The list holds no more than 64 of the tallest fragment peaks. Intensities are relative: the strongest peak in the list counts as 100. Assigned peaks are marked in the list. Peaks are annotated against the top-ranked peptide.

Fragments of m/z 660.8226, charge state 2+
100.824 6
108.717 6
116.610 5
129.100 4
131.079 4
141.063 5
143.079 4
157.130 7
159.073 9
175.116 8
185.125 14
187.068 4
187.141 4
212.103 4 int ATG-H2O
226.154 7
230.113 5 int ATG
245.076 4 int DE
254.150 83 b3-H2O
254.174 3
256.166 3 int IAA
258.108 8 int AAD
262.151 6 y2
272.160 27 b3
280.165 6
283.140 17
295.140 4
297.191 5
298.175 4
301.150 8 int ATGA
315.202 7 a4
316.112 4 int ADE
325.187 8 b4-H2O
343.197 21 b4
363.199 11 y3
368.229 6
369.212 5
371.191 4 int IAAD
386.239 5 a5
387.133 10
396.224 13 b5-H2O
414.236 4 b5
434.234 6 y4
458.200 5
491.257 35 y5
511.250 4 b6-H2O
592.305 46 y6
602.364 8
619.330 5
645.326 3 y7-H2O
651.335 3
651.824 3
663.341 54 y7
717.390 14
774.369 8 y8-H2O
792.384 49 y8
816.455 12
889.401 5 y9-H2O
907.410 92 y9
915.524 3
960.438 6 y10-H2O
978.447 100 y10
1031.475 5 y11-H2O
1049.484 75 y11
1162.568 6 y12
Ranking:
  GTIAADEATGATSR (99%)
Chemical formula: C52H89N17O23
Calculated monoisotopic mass: 1319.6317 Da
Error: -0.8 ppm
Intensity explained: 78%
Precursor neutral mass: 1319.631 Da
Stretches of unproven order: G1-T2, S13-R14

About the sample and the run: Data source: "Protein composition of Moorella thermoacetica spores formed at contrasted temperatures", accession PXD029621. Sampled organism(s): Moorella thermoacetica ATCC 39073. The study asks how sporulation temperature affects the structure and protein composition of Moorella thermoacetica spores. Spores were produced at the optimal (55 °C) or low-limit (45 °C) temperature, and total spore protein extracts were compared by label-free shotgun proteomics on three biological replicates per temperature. Recorded for this sample: strain: ATCC 39073; material: spores; treatment: sporulation at 55 °C; medium: meat liver agar; extract: total spore protein extract. The proteins were cleaved with trypsin. Mass spectrometer: Exactive Plus. Fragmentation method: HCD.